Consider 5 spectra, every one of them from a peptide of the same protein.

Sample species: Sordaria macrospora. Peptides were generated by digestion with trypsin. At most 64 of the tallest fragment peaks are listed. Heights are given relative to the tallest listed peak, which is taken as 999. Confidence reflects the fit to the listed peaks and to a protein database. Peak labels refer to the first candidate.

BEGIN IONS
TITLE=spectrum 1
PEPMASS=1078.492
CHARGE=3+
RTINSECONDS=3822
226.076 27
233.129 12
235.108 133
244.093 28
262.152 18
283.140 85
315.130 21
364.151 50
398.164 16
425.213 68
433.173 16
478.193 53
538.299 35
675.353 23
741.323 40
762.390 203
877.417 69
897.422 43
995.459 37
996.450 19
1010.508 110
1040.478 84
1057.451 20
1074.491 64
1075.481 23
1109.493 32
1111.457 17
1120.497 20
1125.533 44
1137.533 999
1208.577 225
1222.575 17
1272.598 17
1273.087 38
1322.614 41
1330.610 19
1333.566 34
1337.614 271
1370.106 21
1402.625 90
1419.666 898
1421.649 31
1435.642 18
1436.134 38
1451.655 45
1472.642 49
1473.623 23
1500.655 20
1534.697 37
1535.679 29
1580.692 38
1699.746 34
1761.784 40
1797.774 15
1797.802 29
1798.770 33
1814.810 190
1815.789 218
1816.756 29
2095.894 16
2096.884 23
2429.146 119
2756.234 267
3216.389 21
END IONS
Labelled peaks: 262.152: y2 +SR | 425.213: y3 +Y | 538.299: y4 +I | 675.353: y5 +H | 762.390: y6 +S | 877.417: y7 +D | 1040.478: y8 +Y | 1137.533: y9 +P | 1208.577: y10 +A | 1322.614: y11 +N | 1419.666: y12 +P | 1534.697: y13 +D | 2429.146: y20 | 1272.598: y21(2+) +D | 2756.234: y23 +PD | 1435.642: y24(2+) +N | 1535.679: y26(2+) +AE | 235.108: b2 +YA | 364.151: b3 +E | 478.193: b4 +N | 1074.491: b9 | 1472.642: b12 +PWD | 1814.810: b15 +NLD | 1120.497: y9-NH3 | 1402.625: y12-NH3 | 1057.451: b9-NH3 | 1797.774: b15-NH3 | 244.093: EN internal | 283.140: PNA internal | 315.130: AEN internal | 398.164: DPNA internal | 741.323: PWDNLD internal | 1436.134: y24(2+) M+1
Candidate: YAENPDDLRPWDNLDPNAPYDSHIYSR
Est. probability: 0.99
Alternatives: none found

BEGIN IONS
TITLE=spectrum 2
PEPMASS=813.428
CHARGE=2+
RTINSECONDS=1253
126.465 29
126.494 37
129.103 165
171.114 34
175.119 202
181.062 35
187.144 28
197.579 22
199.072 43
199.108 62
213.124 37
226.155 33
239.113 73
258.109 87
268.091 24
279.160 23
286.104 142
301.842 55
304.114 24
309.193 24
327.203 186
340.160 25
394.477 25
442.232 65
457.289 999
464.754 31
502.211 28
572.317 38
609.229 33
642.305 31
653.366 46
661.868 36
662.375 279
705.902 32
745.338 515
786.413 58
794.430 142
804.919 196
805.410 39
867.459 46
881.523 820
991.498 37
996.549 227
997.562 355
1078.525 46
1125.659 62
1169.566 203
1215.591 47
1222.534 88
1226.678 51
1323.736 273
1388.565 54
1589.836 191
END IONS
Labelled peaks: 175.119: y1 +R | 457.289: y4 +GPK | 572.317: y5 +D | 881.523: y8 +PVL | 996.549: y9 +D | 661.868: y12(2+) +PTK | 304.114: b3 +[+42.0106]-SSS | 502.211: b5 +PT | 745.338: b7 +KD | 1169.566: b11 | 653.366: y12-NH3(2+) | 199.072: b2-H2O | 286.104: b3-H2O | 804.919: p-NH3(2+) | 171.114: PT-CO internal | 199.108: PT internal | 226.155: PK internal | 309.193: PTK-H2O internal | 327.203: PTK internal | 442.232: PTKD internal
Candidate: [+42.0106]-SSSPTKDPVLDGPKR
Est. probability: 0.99
Alternatives: none found

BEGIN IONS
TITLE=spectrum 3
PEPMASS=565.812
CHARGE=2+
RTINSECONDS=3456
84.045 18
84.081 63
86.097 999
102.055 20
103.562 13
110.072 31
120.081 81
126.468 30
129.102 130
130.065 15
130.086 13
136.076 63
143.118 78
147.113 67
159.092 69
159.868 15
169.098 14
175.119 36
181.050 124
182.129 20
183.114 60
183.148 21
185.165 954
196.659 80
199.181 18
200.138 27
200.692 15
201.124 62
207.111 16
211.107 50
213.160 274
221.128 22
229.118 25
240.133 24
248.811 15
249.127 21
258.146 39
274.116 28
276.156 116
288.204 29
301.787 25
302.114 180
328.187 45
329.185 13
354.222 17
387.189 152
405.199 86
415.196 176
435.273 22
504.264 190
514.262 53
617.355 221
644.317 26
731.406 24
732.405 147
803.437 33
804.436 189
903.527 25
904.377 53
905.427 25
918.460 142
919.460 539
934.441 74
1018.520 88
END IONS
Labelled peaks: 147.113: y1 +K | 276.156: y2 +E | 405.199: y3 +E | 504.264: y4 +V | 617.355: y5 +L | 803.437: y6 +W | 918.460: y7 +D | 213.160: b2 +LV | 328.187: b3 +D | 514.262: b4 +W | 129.102: y1-H2O | 130.086: y1-NH3 | 258.146: y2-H2O | 387.189: y3-H2O | 185.165: a2 | 201.124: VE-CO internal | 211.107: VE-H2O internal | 229.118: VE internal | 302.114: DW internal | 415.196: DWL internal | 84.045: immonium E-H2O | 84.081: immonium K-NH3 | 86.097: immonium L/I | 102.055: immonium E | 159.092: immonium W
Candidate: LVDWLVEEK
Est. probability: 0.90
Alternatives: none found

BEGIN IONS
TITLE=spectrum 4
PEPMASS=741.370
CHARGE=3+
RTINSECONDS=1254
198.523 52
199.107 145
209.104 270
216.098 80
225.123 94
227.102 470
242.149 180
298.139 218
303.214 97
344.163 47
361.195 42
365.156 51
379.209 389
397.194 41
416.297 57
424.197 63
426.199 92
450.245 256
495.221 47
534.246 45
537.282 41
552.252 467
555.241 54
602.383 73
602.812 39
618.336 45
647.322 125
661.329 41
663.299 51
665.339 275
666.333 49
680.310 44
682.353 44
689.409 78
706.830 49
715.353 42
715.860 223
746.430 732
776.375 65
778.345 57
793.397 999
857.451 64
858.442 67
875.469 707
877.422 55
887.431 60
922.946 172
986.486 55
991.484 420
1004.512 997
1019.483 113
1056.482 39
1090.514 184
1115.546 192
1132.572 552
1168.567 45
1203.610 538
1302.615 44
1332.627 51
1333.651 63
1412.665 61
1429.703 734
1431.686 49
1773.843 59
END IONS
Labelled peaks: 303.214: y2 +RK | 416.297: y3 +L | 602.383: y4 +W | 689.409: y5 +S | 746.430: y6 +G | 875.469: y7 +E | 1004.512: y8 +E | 1132.572: y9 +Q | 1203.610: y10 +A | 1429.703: y12 +PE | 715.353: y12(2+) | 242.149: b2 +IQ | 379.209: b3 +H | 450.245: b4 +A | 537.282: b5 +S | 665.339: b6 +Q | 793.397: b7 +Q | 397.194: b7(2+) | 1019.483: b9 +PE | 1090.514: b10 +A | 857.451: y7-H2O | 858.442: y7-NH3 | 986.486: y8-H2O | 1115.546: y9-NH3 | 1412.665: y12-NH3 | 706.830: y12-NH3(2+) | 225.123: b2-NH3 | 361.195: b3-H2O | 647.322: b6-H2O | 776.375: b7-NH3 | 199.107: PE-CO internal | 209.104: HA internal | 216.098: SQ internal | 227.102: PE internal | 298.139: PEA internal | 426.199: QPEA internal | 555.241: PEAQE internal
Candidate: IQHASQQPEAQEEGSWLRK
Est. probability: 0.99
Alternatives: none found

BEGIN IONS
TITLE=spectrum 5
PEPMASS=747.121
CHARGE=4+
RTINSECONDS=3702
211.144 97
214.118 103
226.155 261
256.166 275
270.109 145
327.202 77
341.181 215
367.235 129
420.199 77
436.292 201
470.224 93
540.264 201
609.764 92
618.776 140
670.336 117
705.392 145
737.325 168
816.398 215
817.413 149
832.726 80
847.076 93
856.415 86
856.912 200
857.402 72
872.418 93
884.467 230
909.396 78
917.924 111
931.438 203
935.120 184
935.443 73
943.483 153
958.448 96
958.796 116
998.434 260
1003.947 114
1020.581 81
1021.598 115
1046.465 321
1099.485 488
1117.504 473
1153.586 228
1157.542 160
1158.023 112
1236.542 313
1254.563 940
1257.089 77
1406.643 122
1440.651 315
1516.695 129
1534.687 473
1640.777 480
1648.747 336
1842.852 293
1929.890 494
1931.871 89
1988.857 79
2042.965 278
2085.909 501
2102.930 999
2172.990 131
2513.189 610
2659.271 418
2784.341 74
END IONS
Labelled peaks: 540.264: y4 | 931.438: y7 +DYI | 1046.465: y8 +D | 1117.504: y9 +A | 1254.563: y10 +H | 1440.651: y12 +SV | 1640.777: y14 +SL | 856.415: y15(2+) +A | 1842.852: y16 +M | 1929.890: y17 +S | 2042.965: y18 +L | 2659.271: y23 | 256.166: b3 +LAA | 327.202: b4 +A | 943.483: b9 | 1099.485: y9-H2O | 1236.542: y10-H2O | 618.776: y10-H2O(2+) | 214.118: AAA internal | 341.181: PDK internal | 470.224: PDKE internal | 670.336: PDKELS internal
Candidate: LAAAFPDKELSMASLSVHADDYINNHR
Est. probability: 0.99
Alternatives: none found

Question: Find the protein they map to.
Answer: Uncharacterized protein (SMACR_00458, A0A8S8ZR84).

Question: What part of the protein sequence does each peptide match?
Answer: SSSPTKDPVLDGPKR (2-16), LAAAFPDKELSMASLSVHADDYINNHR (17-43), YAENPDDLRPWDNLDPNAPYDSHIYSR (57-83), LVDWLVEEK (292-300), IQHASQQPEAQEEGSWLRK (314-332).

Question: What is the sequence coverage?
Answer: The covered part amounts to 97 of 420 residues (23%).